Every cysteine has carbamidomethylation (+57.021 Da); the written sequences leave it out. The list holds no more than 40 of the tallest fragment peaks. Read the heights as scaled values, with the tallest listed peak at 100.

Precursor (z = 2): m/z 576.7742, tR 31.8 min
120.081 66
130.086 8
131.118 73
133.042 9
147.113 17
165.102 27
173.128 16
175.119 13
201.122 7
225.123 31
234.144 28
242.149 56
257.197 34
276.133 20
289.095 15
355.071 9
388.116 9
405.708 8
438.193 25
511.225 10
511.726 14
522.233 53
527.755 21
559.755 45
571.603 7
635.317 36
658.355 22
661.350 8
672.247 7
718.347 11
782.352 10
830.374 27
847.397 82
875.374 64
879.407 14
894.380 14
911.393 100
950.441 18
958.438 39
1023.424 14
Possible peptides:
1) LQEM[Oxidation]ICQSK (firm)
Modifications: oxidation on M4
Calculated monoisotopic mass: 1151.5315 Da
Error: +2.1 ppm
Matched intensity: 40%
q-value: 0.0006
Protein: Cytosol aminopeptidase (S-Lap4, Q95R35)
Organism: Drosophila melanogaster
Precursor neutral mass: 1151.534 Da
Order taken from the database: L1-Q2, C6-Q7
Fragment assignments: 130.09 = y1-17, 133.04 = C(cam) immonium, 147.11 = y1, 225.12 = b2-17, 234.14 = y2, 242.15 = b2, 511.23 = y8-18^2, 522.23 = y4, 635.32 = y5, 782.35 = y6, 847.40 = y7-64, 911.39 = y7

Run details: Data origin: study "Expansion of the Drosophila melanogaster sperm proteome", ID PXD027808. Source species: Drosophila melanogaster. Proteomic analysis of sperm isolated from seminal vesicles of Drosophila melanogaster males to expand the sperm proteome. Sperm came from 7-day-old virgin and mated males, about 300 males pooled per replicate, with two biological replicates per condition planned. Sample details: strain: w1118; material: sperm from seminal vesicles; time: 7 days old; medium: cornmeal medium. Digestion protease: trypsin. Analysis was carried out on Q Exactive.